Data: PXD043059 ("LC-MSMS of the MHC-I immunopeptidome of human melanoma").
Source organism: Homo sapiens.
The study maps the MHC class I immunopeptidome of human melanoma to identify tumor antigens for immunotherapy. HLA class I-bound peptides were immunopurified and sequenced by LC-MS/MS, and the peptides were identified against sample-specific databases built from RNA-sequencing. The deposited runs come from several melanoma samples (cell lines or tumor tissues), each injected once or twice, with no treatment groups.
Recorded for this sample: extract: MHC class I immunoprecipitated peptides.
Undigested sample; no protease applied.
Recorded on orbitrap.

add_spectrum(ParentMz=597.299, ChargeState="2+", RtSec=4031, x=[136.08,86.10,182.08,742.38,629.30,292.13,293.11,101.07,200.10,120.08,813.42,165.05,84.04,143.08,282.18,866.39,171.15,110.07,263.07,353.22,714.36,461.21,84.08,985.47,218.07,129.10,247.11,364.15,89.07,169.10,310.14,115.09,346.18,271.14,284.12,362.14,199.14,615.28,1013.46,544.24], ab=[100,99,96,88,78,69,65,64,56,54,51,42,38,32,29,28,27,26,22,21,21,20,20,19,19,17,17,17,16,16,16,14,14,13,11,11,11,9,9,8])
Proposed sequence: VVM[Oxidation]DPALAAQY
Posterior probability: 99%
Formula: C53H84N12O17S
Protein: GTP-binding nuclear protein Ran (RAN, P62826)
Position in protein: 187-197
Protein's organism: Homo sapiens
Residues the ladder does not order: P5-A6
Labelled peaks:
182.08 y1
310.14 y2
199.14 b2
346.18 b3
461.21 b4
629.30 b6
742.38 b7
813.42 b8
292.13 y2-H2O
293.11 y2-NH3
364.15 y3-NH3
282.18 b3-CH4SO
171.15 a2
115.09 internal AA-CO
143.08 internal AA
169.10 internal PA
200.10 internal AQ
263.07 internal M[Oxidation]D
271.14 internal AAQ
284.12 internal DPA
353.22 internal PALA
362.14 internal VM[Oxidation]D
84.04 immonium Q-NH3
86.10 immonium L/I
101.07 immonium Q
136.08 immonium Y